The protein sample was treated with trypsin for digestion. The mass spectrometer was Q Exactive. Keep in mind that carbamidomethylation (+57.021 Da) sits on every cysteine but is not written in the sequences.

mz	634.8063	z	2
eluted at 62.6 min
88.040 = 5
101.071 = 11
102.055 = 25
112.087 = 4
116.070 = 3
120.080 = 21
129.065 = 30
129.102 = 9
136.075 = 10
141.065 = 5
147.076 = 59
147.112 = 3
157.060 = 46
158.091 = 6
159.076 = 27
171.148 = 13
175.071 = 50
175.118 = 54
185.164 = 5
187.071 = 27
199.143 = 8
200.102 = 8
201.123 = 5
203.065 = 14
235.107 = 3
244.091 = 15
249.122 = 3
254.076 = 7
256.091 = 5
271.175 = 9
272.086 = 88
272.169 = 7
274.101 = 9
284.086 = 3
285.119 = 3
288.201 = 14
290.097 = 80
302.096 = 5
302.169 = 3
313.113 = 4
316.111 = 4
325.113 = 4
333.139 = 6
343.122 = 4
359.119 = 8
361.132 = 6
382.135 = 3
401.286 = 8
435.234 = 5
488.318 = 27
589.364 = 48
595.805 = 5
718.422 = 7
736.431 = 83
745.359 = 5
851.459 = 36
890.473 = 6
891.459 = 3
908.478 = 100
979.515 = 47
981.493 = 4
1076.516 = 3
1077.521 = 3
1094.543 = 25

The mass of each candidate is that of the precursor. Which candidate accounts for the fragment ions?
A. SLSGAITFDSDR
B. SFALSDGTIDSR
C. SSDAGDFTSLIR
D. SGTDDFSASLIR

Candidate C: SSDAGDFTSLIR. In terms of matched b and y ions, the counts are 2 for A, 2 for B, 13 for C and 6 for D.

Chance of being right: 0.99
Fragment matches:
m/z 88.040: imm(D)
m/z 101.071: internal-AG-28
m/z 112.087: imm(R-17)
m/z 120.080: imm(F)
m/z 129.065: internal-AG
m/z 147.076: a2
m/z 157.060: b2-18
m/z 158.091: y1-17
m/z 159.076: internal-DA-28
m/z 175.071: b2
m/z 175.118: y1
m/z 187.071: internal-DA
m/z 201.123: internal-SL
m/z 203.065: internal-SD
m/z 244.091: internal-DAG
m/z 249.122: internal-FT
m/z 256.091: internal-SDA-18
m/z 271.175: y2-17
m/z 272.086: b3-18
m/z 274.101: internal-SDA
m/z 288.201: y2
m/z 290.097: b3
m/z 302.169: internal-TSL
m/z 333.139: a4
m/z 343.122: b4-18
m/z 359.119: internal-DAGD
m/z 361.132: b4
m/z 401.286: y3
m/z 488.318: y4
m/z 589.364: y5
m/z 718.422: y6-18
m/z 736.431: y6
m/z 851.459: y7
m/z 890.473: y8-18
m/z 891.459: y8-17
m/z 908.478: y8
m/z 979.515: y9
m/z 1077.521: y10-17
m/z 1094.543: y10